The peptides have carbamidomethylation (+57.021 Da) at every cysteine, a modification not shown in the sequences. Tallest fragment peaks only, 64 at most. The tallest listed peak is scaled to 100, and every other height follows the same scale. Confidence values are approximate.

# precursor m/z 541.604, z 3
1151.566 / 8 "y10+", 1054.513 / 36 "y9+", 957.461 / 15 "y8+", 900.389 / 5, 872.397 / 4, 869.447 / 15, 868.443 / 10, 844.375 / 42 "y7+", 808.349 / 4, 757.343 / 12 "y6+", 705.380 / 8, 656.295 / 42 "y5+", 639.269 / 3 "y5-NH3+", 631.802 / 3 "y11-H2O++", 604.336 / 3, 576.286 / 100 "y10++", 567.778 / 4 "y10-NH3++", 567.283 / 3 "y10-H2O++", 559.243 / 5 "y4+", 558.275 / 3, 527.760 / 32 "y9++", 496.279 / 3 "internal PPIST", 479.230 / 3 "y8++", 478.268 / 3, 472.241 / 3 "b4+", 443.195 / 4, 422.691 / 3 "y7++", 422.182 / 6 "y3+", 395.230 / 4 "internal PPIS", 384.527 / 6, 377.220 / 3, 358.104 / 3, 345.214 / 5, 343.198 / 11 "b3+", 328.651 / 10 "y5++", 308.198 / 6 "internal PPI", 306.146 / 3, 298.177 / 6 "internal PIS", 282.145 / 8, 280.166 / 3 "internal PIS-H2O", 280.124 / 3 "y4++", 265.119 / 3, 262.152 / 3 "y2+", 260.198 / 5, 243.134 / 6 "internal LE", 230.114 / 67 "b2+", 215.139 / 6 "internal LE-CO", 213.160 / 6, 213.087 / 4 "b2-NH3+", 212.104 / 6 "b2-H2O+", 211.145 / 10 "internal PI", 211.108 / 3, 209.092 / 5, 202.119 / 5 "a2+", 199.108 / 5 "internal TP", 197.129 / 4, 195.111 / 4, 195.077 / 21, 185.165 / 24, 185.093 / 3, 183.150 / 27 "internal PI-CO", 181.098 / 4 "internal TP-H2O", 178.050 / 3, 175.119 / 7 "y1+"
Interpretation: TQLEPPISTPHCSR
Chance of being right: 99%
Modified residues: only the fixed ones
Cleavages seen: 12 of 13
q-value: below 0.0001
From protein: Gasp (733010, Q1HPN5)
Protein positions: 83-96
Species: Bombyx mori
Precursor neutral mass: 1621.790 Da
Residues the ladder does not order: T1-Q2

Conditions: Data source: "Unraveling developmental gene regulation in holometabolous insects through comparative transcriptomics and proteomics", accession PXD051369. Species sampled: Bombyx mori. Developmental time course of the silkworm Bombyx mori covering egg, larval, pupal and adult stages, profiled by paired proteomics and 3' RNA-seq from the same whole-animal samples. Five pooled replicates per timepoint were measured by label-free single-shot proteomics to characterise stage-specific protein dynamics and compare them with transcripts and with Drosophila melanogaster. Experimental condition: material: whole animal; time: pupa, day 3 post-pupation; stage: pupa. The digest was prepared with trypsin. Acquisition details: instrument Orbitrap Exploris 480, fragmentation HCD.